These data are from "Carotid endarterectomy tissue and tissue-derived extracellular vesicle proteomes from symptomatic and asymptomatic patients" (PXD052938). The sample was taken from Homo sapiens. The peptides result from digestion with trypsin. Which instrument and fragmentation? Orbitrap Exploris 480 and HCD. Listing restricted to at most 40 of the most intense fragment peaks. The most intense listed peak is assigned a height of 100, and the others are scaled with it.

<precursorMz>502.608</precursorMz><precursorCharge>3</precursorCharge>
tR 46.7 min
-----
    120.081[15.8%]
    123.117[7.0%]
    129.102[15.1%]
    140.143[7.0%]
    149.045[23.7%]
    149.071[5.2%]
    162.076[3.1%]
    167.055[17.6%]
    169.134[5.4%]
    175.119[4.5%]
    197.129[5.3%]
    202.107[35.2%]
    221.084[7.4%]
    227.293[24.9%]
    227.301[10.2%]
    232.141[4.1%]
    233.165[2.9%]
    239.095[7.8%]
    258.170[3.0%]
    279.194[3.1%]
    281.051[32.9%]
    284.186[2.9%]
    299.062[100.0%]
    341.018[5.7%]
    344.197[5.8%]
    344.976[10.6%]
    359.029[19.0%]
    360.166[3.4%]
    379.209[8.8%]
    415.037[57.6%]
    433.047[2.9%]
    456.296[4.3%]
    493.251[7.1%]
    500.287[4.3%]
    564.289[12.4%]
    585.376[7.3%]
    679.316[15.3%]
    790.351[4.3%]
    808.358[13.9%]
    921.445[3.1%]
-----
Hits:
1. IKPVFIEDANFGR, 99%
Molecular formula: C70H108N18O19; Explained intensity: 19%; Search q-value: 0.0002; Source protein: Voltage-dependent calcium channel subunit alpha-2/delta-1 (CACNA2D1, P54289); Protein positions: 145-157; Measured neutral mass: 1504.802 Da; Order not fixed by the main ion series: I1-F5
Ion assignments:
-----
    120.081[15.8%] (Imm-F)
    123.117[7.0%] (?)
    129.102[15.1%] (?)
    140.143[7.0%] (?)
    149.045[23.7%] (?)
    149.071[5.2%] (?)
    162.076[3.1%] (?)
    167.055[17.6%] (?)
    169.134[5.4%] (?)
    175.119[4.5%] (y1)
    197.129[5.3%] (?)
    202.107[35.2%] (?)
    221.084[7.4%] (?)
    227.293[24.9%] (?)
    227.301[10.2%] (?)
    232.141[4.1%] (y2)
    233.165[2.9%] (?)
    239.095[7.8%] (?)
    258.170[3.0%] (?)
    279.194[3.1%] (?)
    281.051[32.9%] (?)
    284.186[2.9%] (b5-H2O 2+)
    299.062[100.0%] (?)
    341.018[5.7%] (?)
    344.197[5.8%] (?)
    344.976[10.6%] (?)
    359.029[19.0%] (?)
    360.166[3.4%] (?)
    379.209[8.8%] (y3)
    415.037[57.6%] (?)
    433.047[2.9%] (?)
    456.296[4.3%] (?)
    493.251[7.1%] (y4)
    500.287[4.3%] (?)
    564.289[12.4%] (y5)
    585.376[7.3%] (b5)
    679.316[15.3%] (y6)
    790.351[4.3%] (y7-H2O)
    808.358[13.9%] (y7)
    921.445[3.1%] (y8)
-----